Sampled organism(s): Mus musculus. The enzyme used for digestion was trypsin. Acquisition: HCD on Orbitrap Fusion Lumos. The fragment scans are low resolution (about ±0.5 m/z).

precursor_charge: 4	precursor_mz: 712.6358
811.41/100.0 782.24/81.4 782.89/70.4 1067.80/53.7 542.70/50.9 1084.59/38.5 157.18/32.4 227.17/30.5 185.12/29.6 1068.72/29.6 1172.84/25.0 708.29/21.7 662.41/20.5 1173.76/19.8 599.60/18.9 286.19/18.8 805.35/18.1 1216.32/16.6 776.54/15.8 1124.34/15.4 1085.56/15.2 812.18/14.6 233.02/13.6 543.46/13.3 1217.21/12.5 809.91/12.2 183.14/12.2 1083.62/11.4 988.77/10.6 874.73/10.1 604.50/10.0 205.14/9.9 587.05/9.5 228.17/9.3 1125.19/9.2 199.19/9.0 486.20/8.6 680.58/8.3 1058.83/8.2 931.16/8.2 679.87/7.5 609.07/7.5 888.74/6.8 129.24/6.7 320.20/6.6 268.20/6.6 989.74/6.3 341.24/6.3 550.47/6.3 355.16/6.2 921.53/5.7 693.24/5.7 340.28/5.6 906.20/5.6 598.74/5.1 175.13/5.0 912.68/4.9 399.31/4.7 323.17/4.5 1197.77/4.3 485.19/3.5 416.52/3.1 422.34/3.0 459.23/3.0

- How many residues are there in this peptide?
  25 amino acid residues.

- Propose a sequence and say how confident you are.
  1. LATMSPIGTDLETVKQQIEELKQFK, confident, 99%

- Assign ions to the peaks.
  129.24 [y1-18], 157.18 [a2], 185.12 [b2], 268.20 [b3-18], 286.19 [b3], 399.31 [b4-18], 422.34 [y3], 486.20 [b5-18], 550.47 [y4], 693.24 [y17(3+)], 708.29 [prec-18(4+)], 782.24 [y20(3+)], 809.91 [y13(2+)], 811.41 [y21(3+)], 874.73 [y14(2+)], 888.74 [y23(3+)], 921.53 [y7], 931.16 [y15(2+)], 988.77 [y16(2+)], 1067.80 [y18(2+)], 1124.34 [y19(2+)], 1172.84 [y20(2+)], 1216.32 [y21(2+)]

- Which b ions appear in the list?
  b2 and b3.

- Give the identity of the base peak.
  m/z 811.41 represents y21(3+), namely the last 21 residues (SPIGTDLETVKQQIEELKQFK), charge 3+.

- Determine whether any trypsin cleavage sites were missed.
  Count: 2. Location: after K15 and K22.